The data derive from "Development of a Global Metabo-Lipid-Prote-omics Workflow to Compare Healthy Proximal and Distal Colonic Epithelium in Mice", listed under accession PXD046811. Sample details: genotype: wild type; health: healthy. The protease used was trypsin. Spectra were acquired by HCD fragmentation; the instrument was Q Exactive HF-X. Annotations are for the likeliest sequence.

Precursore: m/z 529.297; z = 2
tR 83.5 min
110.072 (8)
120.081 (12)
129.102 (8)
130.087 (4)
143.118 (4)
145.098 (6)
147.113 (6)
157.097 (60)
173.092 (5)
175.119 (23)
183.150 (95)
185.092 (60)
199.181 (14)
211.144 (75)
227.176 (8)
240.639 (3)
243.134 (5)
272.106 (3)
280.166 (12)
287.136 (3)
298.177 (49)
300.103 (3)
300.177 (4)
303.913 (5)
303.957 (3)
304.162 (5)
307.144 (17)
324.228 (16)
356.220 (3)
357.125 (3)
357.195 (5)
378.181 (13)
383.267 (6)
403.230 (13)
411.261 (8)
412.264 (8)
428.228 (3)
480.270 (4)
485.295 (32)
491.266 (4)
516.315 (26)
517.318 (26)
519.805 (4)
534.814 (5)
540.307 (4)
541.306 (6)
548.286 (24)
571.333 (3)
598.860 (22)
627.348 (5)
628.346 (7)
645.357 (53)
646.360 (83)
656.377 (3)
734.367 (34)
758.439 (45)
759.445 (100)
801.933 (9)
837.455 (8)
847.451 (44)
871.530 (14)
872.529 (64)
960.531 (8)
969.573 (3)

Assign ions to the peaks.
147.113 y1, 307.144 y2, 378.181 y3, 491.266 y4, 548.286 y5, 734.367 y6, 847.451 y7, 960.531 y8, 211.144 b2, 324.228 b3, 129.102 y1-H2O, 130.087 y1-NH3, 183.150 a2, 357.195 internal-IWG, 428.228 internal-WGLA

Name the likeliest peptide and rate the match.
PIIWGLAC[+57.0215]K, probability 99%

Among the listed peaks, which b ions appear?
b2 and b3.

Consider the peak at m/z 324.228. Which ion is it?
m/z 324.228, ion b3, the first 3 residues (PII), charge 1+.

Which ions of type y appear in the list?
y1, y2, y3, y4, y5, y6, y7 and y8.

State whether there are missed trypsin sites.
No, none.